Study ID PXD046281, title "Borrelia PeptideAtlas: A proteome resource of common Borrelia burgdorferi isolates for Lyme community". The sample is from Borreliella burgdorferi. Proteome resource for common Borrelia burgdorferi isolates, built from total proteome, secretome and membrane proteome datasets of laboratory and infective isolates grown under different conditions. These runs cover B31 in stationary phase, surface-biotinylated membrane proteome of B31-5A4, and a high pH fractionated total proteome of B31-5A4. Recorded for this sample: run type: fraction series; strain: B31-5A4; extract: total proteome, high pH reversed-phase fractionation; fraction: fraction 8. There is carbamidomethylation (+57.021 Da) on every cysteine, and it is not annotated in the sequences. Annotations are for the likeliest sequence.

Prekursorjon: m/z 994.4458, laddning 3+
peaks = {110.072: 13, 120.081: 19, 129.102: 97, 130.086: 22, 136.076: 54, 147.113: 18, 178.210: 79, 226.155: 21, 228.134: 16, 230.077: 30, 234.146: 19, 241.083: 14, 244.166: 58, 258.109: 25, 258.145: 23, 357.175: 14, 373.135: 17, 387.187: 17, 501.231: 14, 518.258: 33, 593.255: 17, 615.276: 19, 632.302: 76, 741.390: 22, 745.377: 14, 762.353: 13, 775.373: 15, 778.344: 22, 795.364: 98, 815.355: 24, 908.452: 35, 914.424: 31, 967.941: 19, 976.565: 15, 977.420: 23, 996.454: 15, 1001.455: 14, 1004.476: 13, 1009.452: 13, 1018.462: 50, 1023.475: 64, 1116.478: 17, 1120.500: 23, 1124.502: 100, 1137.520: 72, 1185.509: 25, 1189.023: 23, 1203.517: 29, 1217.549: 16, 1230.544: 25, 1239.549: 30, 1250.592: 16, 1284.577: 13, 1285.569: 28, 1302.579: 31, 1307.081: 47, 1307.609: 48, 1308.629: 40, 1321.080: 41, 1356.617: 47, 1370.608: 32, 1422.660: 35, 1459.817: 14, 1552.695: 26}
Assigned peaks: 129.102 (y1-H2O) | 130.086 (y1-NH3) | 136.076 (imm. Y) | 147.113 (y1) | 228.134 (VQ internal) | 230.077 (b2) | 258.109 (QE internal) | 258.145 (y2-H2O) | 357.175 (VQE internal) | 373.135 (QED internal) | 387.187 (y3-NH3) | 501.231 (b9^2) | 518.258 (y4) | 593.255 (b11-H2O^2) | 615.276 (y5-NH3) | 632.302 (y5) | 778.344 (y6-NH3) | 795.364 (y6) | 815.355 (b7) | 908.452 (y7) | 914.424 (b8) | 1001.455 (b9) | 1023.475 (y8) | 1116.478 (b10) | 1120.500 (y9-NH3) | 1137.520 (y9) | 1185.509 (b11-H2O) | 1203.517 (b11) | 1250.592 (y10) | 1284.577 (b12-H2O) | 1302.579 (b12) | 1422.660 (y12)
Peptide: NN[Deamidated]NN[Deamidated]VKEVSDSVQEDGLNDLYNNQEK
ID confidence: 0.35
Lower-ranked matches: NN[Deamidated]N[Deamidated]NVKEVSDSVQEDGLNDLYNNQEK, probability 0.30; N[Deamidated]NNN[Deamidated]VKEVSDSVQEDGLNDLYNNQEK, probability 0.15; N[Deamidated]NN[Deamidated]NVKEVSDSVQEDGLNDLYNNQEK, probability 0.15
The peaks do not settle the modification site.
Observed mass: 2980.316 Da